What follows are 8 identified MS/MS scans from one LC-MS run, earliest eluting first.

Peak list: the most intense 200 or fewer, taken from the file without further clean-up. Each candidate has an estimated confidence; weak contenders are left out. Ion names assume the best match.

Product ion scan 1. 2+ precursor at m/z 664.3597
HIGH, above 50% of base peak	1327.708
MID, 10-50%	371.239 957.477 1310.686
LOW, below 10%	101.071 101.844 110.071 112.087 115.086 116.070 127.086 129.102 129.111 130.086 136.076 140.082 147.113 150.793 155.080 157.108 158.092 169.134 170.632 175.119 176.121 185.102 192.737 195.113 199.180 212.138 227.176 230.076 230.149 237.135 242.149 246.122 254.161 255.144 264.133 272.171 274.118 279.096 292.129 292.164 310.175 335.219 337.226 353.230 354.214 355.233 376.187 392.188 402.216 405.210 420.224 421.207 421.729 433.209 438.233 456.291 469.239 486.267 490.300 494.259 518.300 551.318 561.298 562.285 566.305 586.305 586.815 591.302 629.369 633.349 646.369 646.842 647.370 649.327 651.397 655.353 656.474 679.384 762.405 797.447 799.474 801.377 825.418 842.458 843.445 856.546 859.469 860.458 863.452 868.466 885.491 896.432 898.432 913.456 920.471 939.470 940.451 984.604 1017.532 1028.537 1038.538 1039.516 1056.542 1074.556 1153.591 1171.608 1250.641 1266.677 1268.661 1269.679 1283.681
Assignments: 112.087 (R-NH3 immonium), 129.111 (a1), 136.076 (Y immonium), 157.108 (y1-H2O), 158.092 (y1-NH3), 175.119 (y1), 176.121 (y1 13C), 237.135 (b2-NH3), 254.161 (b2), 255.144 (y2-NH3), 272.171 (y2), 353.230 (y3-H2O), 354.214 (y3-NH3), 371.239 (y3), 421.729 (b8^2), 469.239 (y4-NH3), 486.267 (y4), 566.305 (b6), 586.305 (y11^2), 649.327 (y5), 651.397 (a7), 655.353 (precursor-H2O^2), 679.384 (b7), 825.418 (b8-NH3), 863.452 (y7), 939.470 (b9-H2O), 940.451 (b9-NH3), 957.477 (b9), 1017.532 (y9), 1038.538 (b10-H2O), 1039.516 (b10-NH3), 1056.542 (b10), 1074.556 (y10), 1153.591 (b11), 1171.608 (y11), 1327.708 (precursor)
Leading candidate: RPGPGTLYDVPR
Estimated probability: 0.99
Other possibilities: none in contention
Order not fixed by the main ion series: P4-G5

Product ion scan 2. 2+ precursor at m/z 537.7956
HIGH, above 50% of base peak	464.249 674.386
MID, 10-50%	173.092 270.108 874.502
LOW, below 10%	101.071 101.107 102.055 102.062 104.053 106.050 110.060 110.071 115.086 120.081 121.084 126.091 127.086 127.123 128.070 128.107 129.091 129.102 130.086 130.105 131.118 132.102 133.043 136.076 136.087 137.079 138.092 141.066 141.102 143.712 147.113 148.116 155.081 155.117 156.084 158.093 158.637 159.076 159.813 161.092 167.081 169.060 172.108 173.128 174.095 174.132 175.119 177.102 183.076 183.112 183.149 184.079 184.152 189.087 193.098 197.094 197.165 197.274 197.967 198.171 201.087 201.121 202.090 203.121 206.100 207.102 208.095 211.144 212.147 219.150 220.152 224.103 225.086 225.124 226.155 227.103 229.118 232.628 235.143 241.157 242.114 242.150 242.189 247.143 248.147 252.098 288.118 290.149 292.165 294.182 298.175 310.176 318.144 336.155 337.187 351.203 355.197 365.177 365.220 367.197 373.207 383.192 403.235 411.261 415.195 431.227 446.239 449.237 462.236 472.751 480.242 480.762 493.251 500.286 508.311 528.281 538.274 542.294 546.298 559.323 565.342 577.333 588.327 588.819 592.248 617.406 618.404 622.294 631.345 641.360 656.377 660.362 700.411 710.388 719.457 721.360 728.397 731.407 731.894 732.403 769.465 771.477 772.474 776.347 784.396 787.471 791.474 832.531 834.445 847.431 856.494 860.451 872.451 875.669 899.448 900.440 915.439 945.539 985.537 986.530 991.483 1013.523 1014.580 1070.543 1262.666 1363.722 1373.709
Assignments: 101.107 (K immonium), 102.055 (a1), 127.086 (internal PG-CO), 129.102 (y1-H2O), 130.086 (y1-NH3), 130.105 (y1-H2O 13C), 136.076 (Y immonium), 137.079 (Y immonium 13C), 141.066 (internal AS-H2O), 147.113 (y1), 148.116 (y1 13C), 155.081 (internal PG), 156.084 (internal PG 13C), 159.076 (internal AS), 173.092 (a2), 173.128 (internal SL-CO), 174.095 (a2 13C), 174.132 (internal SL-CO 13C), 183.076 (b2-H2O), 183.112 (internal SL-H2O), 183.149 (internal LP-CO), 184.079 (b2-H2O 13C), 184.152 (internal LP-CO 13C), 201.087 (b2), 201.121 (internal SL), 202.090 (b2 13C), 211.144 (internal LP), 212.147 (internal LP 13C), 270.108 (b3-H2O), 288.118 (b3), 292.165 (y2-H2O), 298.175 (internal SLP), 310.176 (y2), 318.144 (internal PGY), 365.220 (internal PLPG), 367.197 (y3), 383.192 (b4-H2O), 411.261 (internal SLPL), 431.227 (internal LPGY), 446.239 (y4-H2O), 464.249 (y4), 480.242 (b5-H2O), 528.281 (internal PLPGY), 577.333 (y5), 674.386 (y6), 787.471 (y7), 856.494 (y8-H2O), 874.502 (y8), 945.539 (y9)
Leading candidate: EASLPLPGYK
Estimated probability: 0.99
Other possibilities: none in contention
Order not fixed by the main ion series: none

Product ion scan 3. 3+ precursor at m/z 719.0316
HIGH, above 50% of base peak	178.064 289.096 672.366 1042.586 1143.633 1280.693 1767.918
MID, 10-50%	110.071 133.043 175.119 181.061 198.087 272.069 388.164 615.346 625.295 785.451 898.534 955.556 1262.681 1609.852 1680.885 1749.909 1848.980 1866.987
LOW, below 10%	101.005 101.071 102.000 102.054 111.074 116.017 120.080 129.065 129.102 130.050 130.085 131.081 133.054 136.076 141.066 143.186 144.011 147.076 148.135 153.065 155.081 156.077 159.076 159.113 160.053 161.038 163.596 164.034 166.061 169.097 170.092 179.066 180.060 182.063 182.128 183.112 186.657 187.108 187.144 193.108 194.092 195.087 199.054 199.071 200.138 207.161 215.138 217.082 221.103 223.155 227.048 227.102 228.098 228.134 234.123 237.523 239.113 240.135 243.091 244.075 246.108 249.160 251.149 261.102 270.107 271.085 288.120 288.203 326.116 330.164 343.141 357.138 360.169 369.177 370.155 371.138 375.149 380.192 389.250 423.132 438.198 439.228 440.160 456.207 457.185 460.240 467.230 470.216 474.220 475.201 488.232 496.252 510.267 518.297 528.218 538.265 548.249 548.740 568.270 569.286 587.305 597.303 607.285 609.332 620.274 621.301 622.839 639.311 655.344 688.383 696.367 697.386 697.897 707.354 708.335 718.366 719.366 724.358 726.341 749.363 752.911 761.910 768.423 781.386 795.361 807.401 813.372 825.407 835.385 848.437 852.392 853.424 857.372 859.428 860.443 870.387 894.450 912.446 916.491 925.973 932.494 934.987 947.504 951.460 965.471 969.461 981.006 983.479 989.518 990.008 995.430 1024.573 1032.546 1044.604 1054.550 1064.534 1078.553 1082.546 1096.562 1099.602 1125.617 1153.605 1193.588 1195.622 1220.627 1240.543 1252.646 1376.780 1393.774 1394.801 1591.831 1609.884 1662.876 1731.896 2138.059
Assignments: 101.071 (Q immonium), 102.054 (E immonium), 110.071 (H immonium), 111.074 (H immonium 13C), 131.081 (internal SA-CO), 133.043 (a1), 141.066 (internal SA-H2O), 155.081 (internal GP), 159.076 (internal SA), 159.113 (internal VS-CO), 169.097 (internal VS-H2O), 175.119 (y1), 187.108 (internal VS), 187.144 (internal TL-CO), 199.071 (internal SE-H2O), 200.138 (internal QV-CO), 215.138 (internal TL), 217.082 (internal SE), 221.103 (internal HT-H2O), 223.155 (internal LH-CO), 227.102 (internal PE), 228.098 (internal SAS-H2O), 228.134 (internal QV), 239.113 (internal HT), 246.108 (internal SAS), 251.149 (internal LH), 261.102 (a2), 270.107 (internal ASE-H2O), 271.085 (b2-H2O), 272.069 (b2-NH3), 288.120 (internal ASE), 288.203 (y2), 289.096 (b2), 330.164 (internal SEL), 360.169 (a3), 370.155 (b3-H2O), 371.138 (b3-NH3), 375.149 (internal SASE), 380.192 (internal ELH), 388.164 (b3), 389.250 (y3), 439.228 (internal LHTS), 457.185 (b4-H2O), 475.201 (b4), 518.297 (y4), 528.218 (b5-H2O), 548.249 (b10-H2O^2), 548.740 (b10-NH3^2), 615.346 (y5), 620.274 (b12-H2O^2), 655.344 (y6-NH3), 672.366 (y6), 688.383 (y13-H2O^2), 697.386 (y13^2), 752.911 (y14-H2O^2), 761.910 (y14^2), 768.423 (y7-NH3), 785.451 (y7), 898.534 (y8), 955.556 (y9), 989.518 (y19-NH3^2), 995.430 (b9-NH3), 1024.573 (y10-H2O), 1042.586 (y10), 1125.617 (y11-H2O), 1143.633 (y11), 1262.681 (y12-H2O), 1280.693 (y12), 1393.774 (y13), 1591.831 (y15-H2O), 1609.852 (y15), 1662.876 (y16-H2O), 1680.885 (y16), 1749.909 (y17-H2O), 1767.918 (y17), 1848.980 (y18-H2O), 1866.987 (y18)
Leading candidate: C(+57.02)QVSASELHTSGILGPETLR
Estimated probability: 0.99
Other possibilities: none in contention
Order not fixed by the main ion series: C1-Q2

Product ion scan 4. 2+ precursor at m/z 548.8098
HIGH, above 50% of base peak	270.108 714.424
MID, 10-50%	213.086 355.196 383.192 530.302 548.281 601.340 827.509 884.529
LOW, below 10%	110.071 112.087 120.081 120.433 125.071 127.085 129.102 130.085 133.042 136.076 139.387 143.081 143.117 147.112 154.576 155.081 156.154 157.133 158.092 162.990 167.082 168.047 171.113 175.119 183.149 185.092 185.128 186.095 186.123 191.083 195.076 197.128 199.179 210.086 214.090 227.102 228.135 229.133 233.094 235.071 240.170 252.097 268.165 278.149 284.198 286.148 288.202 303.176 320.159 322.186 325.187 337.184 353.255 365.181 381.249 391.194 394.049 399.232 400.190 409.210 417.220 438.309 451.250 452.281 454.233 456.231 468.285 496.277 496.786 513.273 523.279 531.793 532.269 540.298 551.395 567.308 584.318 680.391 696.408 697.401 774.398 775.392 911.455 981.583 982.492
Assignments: 112.087 (R-NH3 immonium), 127.085 (internal PG-CO), 143.117 (internal GI-CO), 155.081 (internal PG), 157.133 (internal LA-CO), 158.092 (y1-NH3), 171.113 (internal GI), 175.119 (y1), 185.092 (a2), 185.128 (internal LA), 186.095 (a2 13C), 195.076 (b2-H2O), 213.086 (b2), 214.090 (b2 13C), 228.135 (internal LN), 252.097 (b3-H2O), 268.165 (internal PGI), 270.108 (b3), 284.198 (internal GIL), 286.148 (y3-NH3), 303.176 (y3), 355.196 (a4), 365.181 (b4-H2O), 381.249 (internal PGIL), 383.192 (b4), 400.190 (y4-NH3), 417.220 (y4), 496.277 (b5), 513.273 (y5-NH3), 530.302 (y5), 540.298 (precursor-NH3^2), 567.308 (b6), 584.318 (y6-NH3), 601.340 (y6), 680.391 (b7), 697.401 (y7-NH3), 714.424 (y7), 827.509 (y8), 884.529 (y9), 981.583 (y10)
Leading candidate: DPGILALNGAR
Estimated probability: 0.99
Other possibilities: none in contention
Order not fixed by the main ion series: G9-A10

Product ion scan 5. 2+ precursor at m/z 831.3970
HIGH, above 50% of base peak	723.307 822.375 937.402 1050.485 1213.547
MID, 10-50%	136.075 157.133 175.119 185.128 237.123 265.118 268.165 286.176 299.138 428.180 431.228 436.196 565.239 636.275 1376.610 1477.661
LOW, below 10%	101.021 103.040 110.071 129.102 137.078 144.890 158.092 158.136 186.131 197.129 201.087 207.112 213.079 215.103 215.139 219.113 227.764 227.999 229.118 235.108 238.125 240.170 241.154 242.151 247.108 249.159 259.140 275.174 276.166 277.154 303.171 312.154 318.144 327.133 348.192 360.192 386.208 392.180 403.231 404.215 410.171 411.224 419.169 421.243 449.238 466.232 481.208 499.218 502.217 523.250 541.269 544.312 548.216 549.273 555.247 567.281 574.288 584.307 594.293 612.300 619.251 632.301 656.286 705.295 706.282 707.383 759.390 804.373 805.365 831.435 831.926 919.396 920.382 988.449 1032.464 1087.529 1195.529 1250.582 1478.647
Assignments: 136.075 (Y immonium), 137.078 (Y immonium 13C), 157.133 (a2), 158.092 (y1-NH3), 158.136 (a2 13C), 175.119 (y1), 185.128 (b2), 186.131 (b2 13C), 197.129 (internal IT-H2O), 201.087 (internal AE), 215.103 (internal DV), 215.139 (internal IT), 229.118 (internal LD), 237.123 (internal TY-CO), 238.125 (internal TY-CO 13C), 247.108 (internal TY-H2O), 249.159 (internal YL-CO), 259.140 (y2-NH3), 265.118 (internal TY), 268.165 (b3-H2O), 276.166 (y2), 277.154 (internal YL), 286.176 (b3), 299.138 (internal YY-CO), 327.133 (internal YY), 392.180 (internal YLD), 410.171 (internal TYY-H2O), 419.169 (y3-NH3), 421.243 (a4), 428.180 (internal TYY), 431.228 (b4-H2O), 436.196 (y3), 449.238 (b4), 548.216 (y4-NH3), 555.247 (internal YYLD), 565.239 (y4), 584.307 (a5), 594.293 (b5-H2O), 612.300 (b5), 619.251 (y5-NH3), 636.275 (y5), 705.295 (y6-H2O), 706.282 (y6-NH3), 723.307 (y6), 822.375 (y7), 919.396 (y8-H2O), 920.382 (y8-NH3), 937.402 (y8), 1050.485 (y9), 1195.529 (y10-H2O), 1213.547 (y10), 1376.610 (y11), 1477.661 (y12)
Leading candidate: AITYYLDVSAEC(+57.02)TR
Estimated probability: 0.99
Other possibilities: none in contention
Order not fixed by the main ion series: A1-I2

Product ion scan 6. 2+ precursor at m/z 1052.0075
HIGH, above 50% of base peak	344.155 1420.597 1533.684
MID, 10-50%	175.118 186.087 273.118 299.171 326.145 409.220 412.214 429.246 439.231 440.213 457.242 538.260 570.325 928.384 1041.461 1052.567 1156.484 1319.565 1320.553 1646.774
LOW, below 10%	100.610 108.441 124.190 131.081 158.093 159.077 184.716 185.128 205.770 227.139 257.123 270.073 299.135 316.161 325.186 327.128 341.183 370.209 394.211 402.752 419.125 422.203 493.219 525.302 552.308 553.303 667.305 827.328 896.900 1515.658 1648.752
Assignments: 131.081 (a2), 158.093 (y1-NH3), 159.077 (b2), 175.118 (y1), 185.128 (internal AL), 186.087 (internal AN), 257.123 (internal ANA), 273.118 (b3), 299.171 (internal NAL), 316.161 (a4), 326.145 (b4-H2O), 327.128 (b4-NH3), 344.155 (b4), 370.209 (internal ANAL), 409.220 (y3), 419.125 (internal C(+57.02)EE), 429.246 (a5), 439.231 (b5-H2O), 440.213 (b5-NH3), 457.242 (b5), 538.260 (y4), 552.308 (b6-H2O), 553.303 (b6-NH3), 570.325 (b6), 667.305 (y5), 827.328 (y6), 928.384 (y7), 1041.461 (y8), 1156.484 (y9), 1319.565 (y10), 1420.597 (y11), 1515.658 (y12-H2O), 1533.684 (y12), 1646.774 (y13)
Leading candidate: SANALILTYDITC(+57.02)EESFR
Estimated probability: 0.99
Other possibilities: none in contention
Order not fixed by the main ion series: S1-A2, S16-F17

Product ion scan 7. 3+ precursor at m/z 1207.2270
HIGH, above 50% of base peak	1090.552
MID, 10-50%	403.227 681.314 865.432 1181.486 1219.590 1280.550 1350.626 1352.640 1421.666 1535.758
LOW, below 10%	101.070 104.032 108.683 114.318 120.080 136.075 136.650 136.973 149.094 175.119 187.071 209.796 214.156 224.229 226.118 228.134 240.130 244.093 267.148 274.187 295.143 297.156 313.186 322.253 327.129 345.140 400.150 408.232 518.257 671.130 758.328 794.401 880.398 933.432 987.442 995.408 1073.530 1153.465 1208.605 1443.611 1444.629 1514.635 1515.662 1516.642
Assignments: 101.070 (Q immonium), 120.080 (F immonium), 136.075 (Y immonium), 175.119 (y1), 187.071 (internal GE), 226.118 (internal PQ), 228.134 (internal VQ), 244.093 (internal GGE), 267.148 (a2), 274.187 (y2), 295.143 (b2), 297.156 (internal PQA), 313.186 (internal QIA), 345.140 (internal TGGE), 403.227 (y3), 408.232 (b3), 518.257 (y4), 681.314 (y5), 794.401 (y6), 865.432 (y7), 880.398 (b7), 995.408 (b8), 1073.530 (y9-NH3), 1090.552 (y9), 1181.486 (b10), 1219.590 (y10), 1280.550 (b11), 1350.626 (y11), 1421.666 (y12), 1443.611 (b12), 1514.635 (b13)
Leading candidate: FFLYGDHDGEVYATGGEVQIAMEPQALYDEVR
Estimated probability: 0.99
Other possibilities: none in contention
Order not fixed by the main ion series: Y4-H7, G9-E10, T14-I20, P24-Q25

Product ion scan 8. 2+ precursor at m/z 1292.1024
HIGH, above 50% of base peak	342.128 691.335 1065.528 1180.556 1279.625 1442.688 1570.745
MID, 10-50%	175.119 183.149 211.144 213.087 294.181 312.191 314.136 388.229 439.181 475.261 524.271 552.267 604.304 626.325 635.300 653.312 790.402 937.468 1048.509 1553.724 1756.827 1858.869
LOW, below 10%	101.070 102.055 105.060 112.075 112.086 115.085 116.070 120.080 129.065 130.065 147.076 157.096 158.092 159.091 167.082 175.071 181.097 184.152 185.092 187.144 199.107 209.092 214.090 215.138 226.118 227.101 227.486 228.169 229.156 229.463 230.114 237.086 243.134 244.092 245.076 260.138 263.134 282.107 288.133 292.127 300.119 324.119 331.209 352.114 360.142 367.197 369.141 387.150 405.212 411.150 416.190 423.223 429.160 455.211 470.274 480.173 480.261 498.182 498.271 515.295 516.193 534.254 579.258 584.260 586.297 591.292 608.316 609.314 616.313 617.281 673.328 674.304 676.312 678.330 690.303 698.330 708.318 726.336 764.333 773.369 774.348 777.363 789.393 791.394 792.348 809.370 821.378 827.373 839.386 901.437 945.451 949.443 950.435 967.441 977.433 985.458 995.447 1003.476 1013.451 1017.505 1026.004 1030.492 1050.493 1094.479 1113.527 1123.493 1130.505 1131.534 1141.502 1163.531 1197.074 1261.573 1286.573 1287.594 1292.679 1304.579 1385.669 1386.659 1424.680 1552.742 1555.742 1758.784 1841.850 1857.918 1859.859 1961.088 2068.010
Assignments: 101.070 (Q immonium), 102.055 (E immonium), 112.086 (R-NH3 immonium), 120.080 (F immonium), 147.076 (a2), 157.096 (internal GV), 158.092 (y1-NH3), 159.091 (W immonium), 167.082 (internal SP-H2O), 175.071 (b2), 175.119 (y1), 183.149 (internal PL-CO), 184.152 (internal PL-CO 13C), 185.092 (internal SP), 187.144 (internal LT-CO), 199.107 (internal EP-CO), 209.092 (internal EP-H2O), 211.144 (internal PL), 213.087 (internal PD), 214.090 (internal PD 13C), 215.138 (internal LT), 227.101 (internal EP), 244.092 (internal DQ), 245.076 (internal DE), 260.138 (internal TW-CO), 282.107 (internal SPD-H2O), 288.133 (internal TW), 292.127 (internal QY), 294.181 (internal PLT-H2O), 300.119 (internal SPD), 312.191 (internal PLT), 324.119 (internal PDE-H2O), 331.209 (y3), 342.128 (internal PDE), 369.141 (b4-H2O), 387.150 (b4), 388.229 (y4), 416.190 (internal TWQ), 429.160 (internal SPDE), 439.181 (internal PDEP), 455.211 (internal DEPL), 475.261 (y5), 498.182 (b5-H2O), 498.271 (internal PLTW), 516.193 (b5), 552.267 (internal PDEPL), 579.258 (internal TWQY), 586.297 (y6-H2O), 604.304 (y6), 626.325 (internal PLTWQ), 653.312 (internal PDEPLT), 673.328 (y7-H2O), 674.304 (y7-NH3), 691.335 (y7), 708.318 (b7-H2O), 773.369 (y8-NH3), 777.363 (y14-NH3^2), 789.393 (internal PLTWQY), 790.402 (y8), 809.370 (b8-H2O), 827.373 (b8), 937.468 (y9), 985.458 (a9), 995.447 (b9-H2O), 1013.451 (b9), 1026.004 (y18-NH3^2), 1048.509 (y10-NH3), 1065.528 (y10), 1123.493 (b10-H2O), 1163.531 (y11-NH3), 1180.556 (y11), 1279.625 (y12), 1286.573 (b11-H2O), 1304.579 (b11), 1424.680 (y13-H2O), 1442.688 (y13), 1552.742 (y14-H2O), 1553.724 (y14-NH3), 1570.745 (y14), 1756.827 (y15), 2068.010 (y18)
Leading candidate: SSPDEPLTWQYVDQFVSESGGVR
Estimated probability: 0.99
Other possibilities: none in contention
Order not fixed by the main ion series: P3-D4, P6-T8, G21-V22

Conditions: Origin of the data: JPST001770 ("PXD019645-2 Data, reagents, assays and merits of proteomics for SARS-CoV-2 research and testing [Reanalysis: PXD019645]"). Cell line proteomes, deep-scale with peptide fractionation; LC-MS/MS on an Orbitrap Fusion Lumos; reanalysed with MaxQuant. The proteins were cleaved with trypsin. Measured on Orbitrap Fusion Lumos.